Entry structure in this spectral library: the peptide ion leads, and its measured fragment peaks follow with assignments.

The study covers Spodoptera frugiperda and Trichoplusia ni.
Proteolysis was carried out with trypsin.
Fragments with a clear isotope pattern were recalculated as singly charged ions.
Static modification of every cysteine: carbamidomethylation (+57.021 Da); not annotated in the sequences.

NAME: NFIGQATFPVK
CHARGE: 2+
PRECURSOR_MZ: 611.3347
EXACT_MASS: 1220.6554
peak_mz,intensity,assignment
120.081,0.17,immonium F
129.103,0.02,y1-H2O
130.065,0.03,
130.086,0.02,y1-NH3
136.076,0.02,
147.113,0.07,y1
149.045,0.06,
160.237,0.01,
164.947,0.01,
167.056,0.01,
169.134,0.02,int(PV-CO)
175.088,0.06,
185.130,0.01,
197.129,0.03,int(PV)
209.887,0.01,
213.391,0.01,
217.097,0.09,
221.085,0.10,
222.086,0.03,
228.135,0.09,
233.165,0.10,
234.124,0.65,a2
239.095,0.11,
262.119,0.28,b2
281.052,0.08,
285.009,0.11,
299.062,0.20,
316.167,0.06,
341.219,0.09,
343.234,0.41,y3
355.070,0.58,
356.070,1.00,
358.173,0.03,b3-NH3
375.205,0.13,b3
401.983,0.02,
412.253,0.02,
415.037,0.05,
416.037,0.10,
419.995,0.02,
487.232,0.03,
505.234,0.02,
591.351,0.03,y5
618.324,0.02,
662.390,0.10,y6
790.443,0.02,y7
847.301,0.03,
847.468,0.72,y8
960.555,0.46,y9
1100.002,0.02,
1117.593,0.09,
Confidence in the match: firm

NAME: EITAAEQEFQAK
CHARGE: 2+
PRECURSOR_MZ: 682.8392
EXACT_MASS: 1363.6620
peak_mz,intensity,assignment
120.081,0.04,immonium F
127.087,0.09,
129.102,0.10,y1-H2O
130.086,0.07,y1-NH3
145.097,0.05,int(TA-CO)
147.112,0.20,y1
159.092,0.21,
159.214,0.03,
159.732,0.04,
173.091,0.22,int(TA)
178.212,0.28,
197.129,0.20,
207.110,0.04,
215.140,0.83,a2
217.064,0.06,
218.150,0.09,y2
219.372,0.04,
225.123,0.08,b2-H2O
243.134,0.07,b2
256.166,0.06,
260.579,0.05,
263.070,0.34,
276.157,0.07,
281.600,0.05,
308.161,0.21,
314.099,0.10,
322.157,0.05,
326.171,0.34,b3-H2O
328.193,0.11,
333.192,0.29,
344.180,0.05,b3
346.209,0.07,y3
350.136,0.21,
351.203,0.05,
360.090,0.06,
378.096,0.33,
397.208,0.17,b4-H2O
425.226,0.05,
434.240,0.05,
438.271,0.11,
448.217,0.05,
475.740,0.05,y8++
490.167,0.05,
493.281,0.22,y4
577.261,0.06,
597.270,0.06,
622.323,0.09,y5
630.275,0.06,
691.304,0.44,
698.329,0.05,
713.322,0.07,
733.338,0.08,
750.377,0.25,y6
790.370,0.09,
879.421,0.48,y7
891.436,0.10,
950.461,0.80,y8
988.476,1.00,
1021.497,0.46,y9
1089.554,0.08,
1103.497,0.09,
1122.536,0.68,y10
1228.512,0.08,
Confidence in the match: firm

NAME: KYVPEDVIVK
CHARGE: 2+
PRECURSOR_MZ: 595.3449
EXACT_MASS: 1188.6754
peak_mz,intensity,assignment
129.102,0.33,y1-H2O
130.087,0.03,y1-NH3
136.076,0.02,immonium Y
147.113,0.08,y1
183.150,0.10,
227.103,0.02,int(PE)
235.145,0.02,
239.095,0.01,
246.182,0.07,y2
247.145,0.06,
264.170,0.02,a2
274.155,0.04,b2-H2O
275.138,0.07,b2-NH3
285.010,0.01,
292.166,0.06,b2
342.130,0.10,int(PED)
355.068,0.05,
356.197,0.02,
357.069,0.04,
359.266,0.05,y3
363.240,0.07,a3
373.224,0.13,b3-H2O
374.208,0.04,b3-NH3
391.234,0.22,b3
413.202,0.04,
441.199,0.21,int(VPED)
458.335,0.06,y4
512.273,0.01,
526.289,0.05,
540.268,0.04,
554.283,0.19,int(PEDVI)
573.362,0.04,y5
625.356,0.03,
653.351,0.15,int(PEDVIV)
702.401,0.01,y6
703.322,0.01,
732.357,0.06,b6
752.413,0.02,
799.457,1.00,y7
814.407,0.01,
816.418,0.02,
831.426,0.12,b7
845.440,0.01,
880.511,0.01,y8-H2O
898.525,0.37,y8
916.516,0.02,a8
944.509,0.13,b8
1043.580,0.04,b9
1061.589,0.26,y9
1071.580,0.01,
1172.657,0.05,
1189.685,0.30,precursor
Confidence in the match: firm